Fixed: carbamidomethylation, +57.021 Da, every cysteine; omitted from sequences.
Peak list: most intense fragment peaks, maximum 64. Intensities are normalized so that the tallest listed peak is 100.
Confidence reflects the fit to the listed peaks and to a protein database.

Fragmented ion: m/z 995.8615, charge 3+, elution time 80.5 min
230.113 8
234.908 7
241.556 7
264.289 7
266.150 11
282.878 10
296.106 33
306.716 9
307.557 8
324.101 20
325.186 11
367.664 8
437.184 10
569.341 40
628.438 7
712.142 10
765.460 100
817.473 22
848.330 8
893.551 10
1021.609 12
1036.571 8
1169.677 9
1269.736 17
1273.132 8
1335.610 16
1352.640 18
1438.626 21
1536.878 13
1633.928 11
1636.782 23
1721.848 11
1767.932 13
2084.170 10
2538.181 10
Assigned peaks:
ion	m/z
b2	230.113
PPA internal	266.150
b3-18	325.186
y5	569.341
y7	765.460
y15^2	817.473
y8	893.551
y9	1021.609
y11	1269.736
b13-17	1335.610
b13	1352.640
y14	1536.878
y15	1633.928
y20	2084.170
Best match: QTIQCAVTHAAGNPPAVTFQKPVPPISR (fairly high)
Modifications: only the fixed ones
Chemical formula: C132H213N39O38S
Calculated mass: 2984.5654 Da
Precursor error: -0.9 ppm
Explained intensity: 55%
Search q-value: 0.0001
Protein match: Ig-like domain-containing protein (A0A671USN8)
Order not shown by the fragments: Q1-T2, I3-T8, H9-N13, P15-V17, T18-F19, P22-V23, P24-R28

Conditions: The specimen is from Sparus aurata. Experimental condition: material: skin mucus; treatment: hypoxia. Proteins were cut into peptides with trypsin. Spectrometer: Q Exactive.